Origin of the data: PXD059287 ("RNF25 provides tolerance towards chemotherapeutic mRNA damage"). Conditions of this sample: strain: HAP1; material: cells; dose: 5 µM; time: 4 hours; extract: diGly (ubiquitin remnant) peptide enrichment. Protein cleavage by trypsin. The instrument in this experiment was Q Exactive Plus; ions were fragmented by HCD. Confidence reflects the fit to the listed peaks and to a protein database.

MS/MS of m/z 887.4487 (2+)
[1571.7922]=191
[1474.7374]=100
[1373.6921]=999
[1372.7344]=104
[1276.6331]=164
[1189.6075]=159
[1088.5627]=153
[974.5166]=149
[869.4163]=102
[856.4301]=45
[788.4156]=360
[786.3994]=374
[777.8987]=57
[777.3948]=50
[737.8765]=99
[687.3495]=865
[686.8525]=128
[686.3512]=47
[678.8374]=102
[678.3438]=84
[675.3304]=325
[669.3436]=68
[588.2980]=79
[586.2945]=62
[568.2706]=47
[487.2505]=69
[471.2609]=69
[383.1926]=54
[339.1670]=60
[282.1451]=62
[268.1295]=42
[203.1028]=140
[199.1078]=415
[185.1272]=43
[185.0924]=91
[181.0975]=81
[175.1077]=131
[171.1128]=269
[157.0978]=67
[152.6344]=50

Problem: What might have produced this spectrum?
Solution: TTPTPSTNSVLSTSTNR(+10.01) - high

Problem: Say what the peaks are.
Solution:
mz,ion
1373.6921,y(13)
687.3495,y(13)^2
199.1078,internal TP
786.3994,y(15)^2
788.4156,y(7)
675.3304,y(6)
171.1128,internal TP-28
1571.7922,y(15)
1276.6331,y(12)
1189.6075,y(11)
1088.5627,y(10)
974.5166,y(9)
203.1028,b(2)
175.1077,a(2)
678.8374,y(13)-17^2
1474.7374,y(14)
737.8765,y(14)^2
185.0924,b(2)-18
678.3438,y(13)-18^2
181.0975,internal TP-18
588.2980,y(5)
487.2505,y(4)
282.1451,b(3)-18
777.8987,y(15)-18^2 iso1
383.1926,b(4)-18
777.3948,y(15)-18^2
185.1272,y(1)

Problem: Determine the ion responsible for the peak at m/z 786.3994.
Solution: What appears at m/z 786.3994 is y(15)^2, namely the last 15 residues (PTPSTNSVLSTSTNR), charge 2+.

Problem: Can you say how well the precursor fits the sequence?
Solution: theoretical_mz=887.4463; error=+2.7 ppm.

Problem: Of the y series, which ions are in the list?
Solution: y1, y4, y5, y6, y7, y9, y10, y11, y12, y13, y14 and y15.